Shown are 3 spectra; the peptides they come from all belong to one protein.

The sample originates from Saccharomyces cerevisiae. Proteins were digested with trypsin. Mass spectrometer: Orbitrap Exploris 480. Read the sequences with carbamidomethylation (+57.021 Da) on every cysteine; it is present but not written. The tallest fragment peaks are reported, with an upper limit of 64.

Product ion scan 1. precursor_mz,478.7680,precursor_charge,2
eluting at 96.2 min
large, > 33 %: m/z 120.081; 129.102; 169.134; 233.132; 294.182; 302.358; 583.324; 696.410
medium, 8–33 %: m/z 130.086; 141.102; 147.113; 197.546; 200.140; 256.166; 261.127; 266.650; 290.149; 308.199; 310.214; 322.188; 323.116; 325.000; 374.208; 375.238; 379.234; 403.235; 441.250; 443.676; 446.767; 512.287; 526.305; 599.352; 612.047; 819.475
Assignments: {"147.11": "y1", "294.18": "y2", "441.25": "y3", "512.29": "y4", "583.32": "y5", "696.41": "y6", "261.13": "b2", "374.21": "b3", "129.10": "y1-H2O", "130.09": "y1-NH3", "310.21": "b3-CH4SO", "599.35": "b6-CH4SO", "233.13": "a2", "446.77": "precursor-CH4SO++", "256.17": "LAA internal", "290.15": "AAF internal", "403.24": "LAAF internal", "120.08": "imm(F)"}
Likeliest peptide: M[Oxidation]LLAAFFK (confidence 99%)

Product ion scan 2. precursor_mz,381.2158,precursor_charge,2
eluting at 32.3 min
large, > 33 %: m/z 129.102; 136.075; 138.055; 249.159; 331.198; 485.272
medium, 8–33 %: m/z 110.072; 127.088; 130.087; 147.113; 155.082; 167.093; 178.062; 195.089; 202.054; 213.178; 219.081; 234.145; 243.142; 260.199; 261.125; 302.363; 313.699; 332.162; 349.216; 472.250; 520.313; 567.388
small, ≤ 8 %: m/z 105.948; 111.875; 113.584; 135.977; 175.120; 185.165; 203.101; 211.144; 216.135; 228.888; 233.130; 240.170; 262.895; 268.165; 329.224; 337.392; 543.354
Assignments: {"147.11": "y1", "234.15": "y2", "331.20": "y3", "543.35": "y5", "219.08": "b2", "332.16": "b3", "129.10": "y1-H2O", "130.09": "y1-NH3", "216.14": "y2-H2O", "155.08": "b2-CH4SO", "268.17": "b3-CH4SO", "349.22": "precursor-CH4SO++"}
Likeliest peptide: AM[Oxidation]LVPSK (confidence 98%)

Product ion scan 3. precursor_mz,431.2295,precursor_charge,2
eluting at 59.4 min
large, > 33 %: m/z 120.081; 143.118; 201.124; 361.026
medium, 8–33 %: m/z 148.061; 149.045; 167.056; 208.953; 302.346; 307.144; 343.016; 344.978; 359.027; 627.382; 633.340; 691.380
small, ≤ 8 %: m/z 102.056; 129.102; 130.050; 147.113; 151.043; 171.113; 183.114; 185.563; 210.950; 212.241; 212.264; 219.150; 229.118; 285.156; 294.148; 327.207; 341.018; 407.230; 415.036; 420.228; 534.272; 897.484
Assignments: {"147.11": "y1", "307.14": "y2", "420.23": "y3", "534.27": "y4", "633.34": "y5", "229.12": "b2", "129.10": "y1-H2O", "201.12": "a2"}
Likeliest peptide: DLVNLCK (confidence 99%)

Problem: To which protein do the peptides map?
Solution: Metal resistance protein YCF1 (YCF1, P39109).